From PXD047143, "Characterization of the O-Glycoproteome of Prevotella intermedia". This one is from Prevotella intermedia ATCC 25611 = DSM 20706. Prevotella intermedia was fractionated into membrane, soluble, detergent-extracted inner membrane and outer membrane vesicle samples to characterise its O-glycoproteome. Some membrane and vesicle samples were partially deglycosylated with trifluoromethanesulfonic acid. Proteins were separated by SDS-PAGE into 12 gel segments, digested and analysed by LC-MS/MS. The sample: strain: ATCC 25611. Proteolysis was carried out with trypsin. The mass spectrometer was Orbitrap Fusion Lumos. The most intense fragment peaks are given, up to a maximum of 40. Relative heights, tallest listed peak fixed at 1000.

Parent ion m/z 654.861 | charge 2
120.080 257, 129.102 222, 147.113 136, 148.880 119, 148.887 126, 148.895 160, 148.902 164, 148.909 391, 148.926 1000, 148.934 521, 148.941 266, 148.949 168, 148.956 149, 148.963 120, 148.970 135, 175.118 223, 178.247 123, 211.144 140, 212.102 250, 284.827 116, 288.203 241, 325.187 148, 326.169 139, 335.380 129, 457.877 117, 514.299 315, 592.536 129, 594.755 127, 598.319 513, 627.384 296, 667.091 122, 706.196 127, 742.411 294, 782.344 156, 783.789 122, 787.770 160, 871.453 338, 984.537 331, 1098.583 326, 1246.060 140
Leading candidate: LPNLEDLPEIR (confident, 99%)
Modifications: none | Intensity explained: 36% | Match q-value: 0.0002 | Residues the ladder does not order: P8-E9
Explained peaks:
- y1, 175.118
- b2, 211.144
- y2, 288.203
- b3, 325.187
- internal-DLP, 326.169
- y4, 514.299
- y10²⁺, 598.319
- y5, 627.384
- y6, 742.411
- y7, 871.453
- y8, 984.537
- y9, 1098.583